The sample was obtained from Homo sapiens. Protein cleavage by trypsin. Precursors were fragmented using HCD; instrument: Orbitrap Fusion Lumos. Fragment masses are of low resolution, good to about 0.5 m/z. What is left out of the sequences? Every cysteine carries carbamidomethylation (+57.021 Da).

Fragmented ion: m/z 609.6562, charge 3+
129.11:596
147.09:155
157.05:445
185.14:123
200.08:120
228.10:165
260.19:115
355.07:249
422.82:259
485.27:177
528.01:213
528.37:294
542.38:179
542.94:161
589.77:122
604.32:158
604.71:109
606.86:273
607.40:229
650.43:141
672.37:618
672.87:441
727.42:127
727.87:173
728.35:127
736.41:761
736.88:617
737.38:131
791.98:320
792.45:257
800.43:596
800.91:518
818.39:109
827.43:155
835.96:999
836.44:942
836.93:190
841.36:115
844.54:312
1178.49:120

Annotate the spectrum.
147.09 y1 +K
260.19 y2 +L
485.27 y9++
542.38 y10++ +N
606.86 y11++ +E
672.37 y12++ +M
736.41 y13++ +Q
800.43 y14++ +Q
835.96 y15++ +A
157.05 b1 +[+43.0058]-L
228.10 b2 +A
200.08 a2
129.11 a1 or y1-H2O
727.42 y13-H2O++ or b6-NH3
841.36 b7-NH3 or b15++

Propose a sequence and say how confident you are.
#1 [+43.0058]-LAQQMENRPSVQAALK (probable, 90%)